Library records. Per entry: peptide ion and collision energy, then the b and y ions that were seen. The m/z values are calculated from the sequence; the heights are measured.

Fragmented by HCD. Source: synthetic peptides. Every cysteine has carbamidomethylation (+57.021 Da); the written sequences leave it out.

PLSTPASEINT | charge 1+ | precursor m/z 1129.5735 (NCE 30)
mz = 211.144, h = 19, label = b2
mz = 399.224, h = 32, label = b4
mz = 731.357, h = 100, label = y7
mz = 783.388, h = 31, label = b8
mz = 896.472, h = 29, label = b9
mz = 1010.515, h = 17, label = b10

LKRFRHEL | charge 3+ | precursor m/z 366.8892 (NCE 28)
mz = 132.102, h = 6, label = y1
mz = 351.232, h = 5, label = b5²⁺
mz = 398.203, h = 1, label = y3
mz = 419.762, h = 15, label = b6²⁺
mz = 429.241, h = 7, label = y6²⁺
mz = 484.283, h = 20, label = b7²⁺
mz = 493.288, h = 100, label = y7²⁺

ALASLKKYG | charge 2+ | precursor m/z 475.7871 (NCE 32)
mz = 185.128, h = 100, label = b2
mz = 239.103, h = 18, label = y2
mz = 256.166, h = 15, label = b3
mz = 304.692, h = 4, label = y5²⁺
mz = 343.198, h = 8, label = b4
mz = 348.208, h = 25, label = y6²⁺
mz = 367.198, h = 42, label = y3
mz = 383.727, h = 60, label = y7²⁺
mz = 438.271, h = 6, label = b8²⁺
mz = 440.269, h = 35, label = y8²⁺
mz = 495.293, h = 35, label = y4
mz = 608.377, h = 17, label = y5
mz = 695.409, h = 46, label = y6
mz = 712.472, h = 5, label = b7
mz = 766.446, h = 87, label = y7
mz = 879.530, h = 3, label = y8

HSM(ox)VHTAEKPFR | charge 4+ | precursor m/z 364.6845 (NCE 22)
mz = 175.119, h = 17, label = y1
mz = 210.124, h = 74, label = y3²⁺
mz = 225.098, h = 3, label = b2
mz = 304.634, h = 11, label = b5²⁺
mz = 322.187, h = 26, label = y2
mz = 329.179, h = 9, label = y8³⁺
mz = 346.499, h = 3, label = b9³⁺
mz = 355.158, h = 9, label = b6²⁺
mz = 372.134, h = 6, label = b3
mz = 374.211, h = 14, label = y6²⁺
mz = 378.850, h = 11, label = b10³⁺
mz = 390.677, h = 11, label = b7²⁺
mz = 411.213, h = 3, label = y10³⁺
mz = 419.240, h = 100, label = y3
mz = 424.735, h = 43, label = y7²⁺
mz = 440.224, h = 23, label = y11³⁺
mz = 455.198, h = 37, label = b8²⁺
mz = 471.202, h = 9, label = b4
mz = 493.264, h = 9, label = y8²⁺
mz = 519.245, h = 17, label = b9²⁺
mz = 676.378, h = 6, label = y5

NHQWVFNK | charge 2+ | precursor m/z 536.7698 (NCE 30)
mz = 147.113, h = 49, label = y1
mz = 252.109, h = 100, label = b2
mz = 261.156, h = 49, label = y2
mz = 380.168, h = 40, label = b3
mz = 408.224, h = 44, label = y3
mz = 479.748, h = 46, label = y7²⁺
mz = 507.293, h = 17, label = y4
mz = 566.247, h = 30, label = b4
mz = 665.315, h = 39, label = b5
mz = 693.372, h = 34, label = y5
mz = 812.384, h = 17, label = b6
mz = 821.430, h = 33, label = y6
mz = 926.427, h = 3, label = b7

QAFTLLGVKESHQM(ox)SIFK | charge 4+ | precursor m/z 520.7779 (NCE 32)
mz = 147.113, h = 32, label = y1
mz = 200.103, h = 8, label = b2
mz = 294.181, h = 32, label = y2
mz = 385.199, h = 6, label = y6²⁺
mz = 407.265, h = 2, label = y3
mz = 417.545, h = 3, label = y10³⁺
mz = 437.907, h = 4, label = b12³⁺
mz = 450.568, h = 4, label = y11³⁺
mz = 453.729, h = 1, label = y7²⁺
mz = 469.575, h = 15, label = y12³⁺
mz = 494.297, h = 9, label = y4
mz = 497.245, h = 13, label = y8²⁺
mz = 507.269, h = 39, label = y13³⁺
mz = 544.964, h = 31, label = y14³⁺
mz = 561.303, h = 5, label = b5
mz = 561.766, h = 6, label = y9²⁺
mz = 578.647, h = 40, label = y15³⁺
mz = 625.814, h = 35, label = y10²⁺
mz = 627.669, h = 11, label = y16³⁺
mz = 641.333, h = 12, label = y5
mz = 675.348, h = 13, label = y11²⁺
mz = 703.858, h = 100, label = y12²⁺
mz = 760.401, h = 74, label = y13²⁺
mz = 769.391, h = 14, label = y6
mz = 816.943, h = 18, label = y14²⁺
mz = 867.466, h = 10, label = y15²⁺
mz = 906.450, h = 5, label = y7
mz = 993.482, h = 8, label = y8
mz = 1122.525, h = 7, label = y9

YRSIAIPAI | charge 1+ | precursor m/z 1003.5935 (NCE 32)
mz = 300.192, h = 57, label = y3
mz = 320.172, h = 31, label = b2
mz = 407.204, h = 18, label = b3
mz = 413.276, h = 12, label = y4
mz = 520.288, h = 17, label = b4
mz = 591.325, h = 65, label = b5
mz = 704.409, h = 100, label = b6
mz = 801.462, h = 7, label = b7
mz = 840.530, h = 6, label = y8
mz = 872.499, h = 27, label = b8